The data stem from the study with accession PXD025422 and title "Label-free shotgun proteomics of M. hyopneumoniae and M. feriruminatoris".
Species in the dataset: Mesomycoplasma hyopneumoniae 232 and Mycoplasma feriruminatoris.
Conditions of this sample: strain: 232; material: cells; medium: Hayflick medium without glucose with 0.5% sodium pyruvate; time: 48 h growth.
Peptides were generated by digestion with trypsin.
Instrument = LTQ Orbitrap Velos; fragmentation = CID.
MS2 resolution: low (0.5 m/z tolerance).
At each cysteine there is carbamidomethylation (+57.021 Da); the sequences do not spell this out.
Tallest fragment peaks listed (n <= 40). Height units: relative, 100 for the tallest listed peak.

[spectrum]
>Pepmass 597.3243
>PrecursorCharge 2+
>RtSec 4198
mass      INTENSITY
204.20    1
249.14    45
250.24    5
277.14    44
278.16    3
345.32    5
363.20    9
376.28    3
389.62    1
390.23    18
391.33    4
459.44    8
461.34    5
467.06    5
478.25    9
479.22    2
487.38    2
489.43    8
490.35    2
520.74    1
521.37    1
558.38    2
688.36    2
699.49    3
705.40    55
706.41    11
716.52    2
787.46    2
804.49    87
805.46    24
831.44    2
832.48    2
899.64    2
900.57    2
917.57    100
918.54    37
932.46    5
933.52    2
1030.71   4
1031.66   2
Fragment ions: 363.20 = y3, 478.25 = y4, 705.40 = y6, 804.49 = y7, 917.57 = y8, 459.44 = y8(2+), 277.14 = b2, 390.23 = b3, 489.43 = b4, 716.52 = b6, 831.44 = b7, 345.32 = y3-H2O, 688.36 = y6-NH3, 787.46 = y7-NH3, 699.49 = b6-NH3, 249.14 = a2, 461.34 = a4, 391.33 = b3+i, 479.22 = y4+i, 490.35 = b4+i, 706.41 = y6+i, 805.46 = y7+i
Peptide: YLIVNLDSEK 99%
Calculated monoisotopic mass: 1192.6340 Da; Precursor error: +0.1 ppm; Intensity explained: 85%; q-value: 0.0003; Precursor neutral mass: 1192.634 Da; Residues the ladder does not order: Y1-L2, N5-L6, S8-K10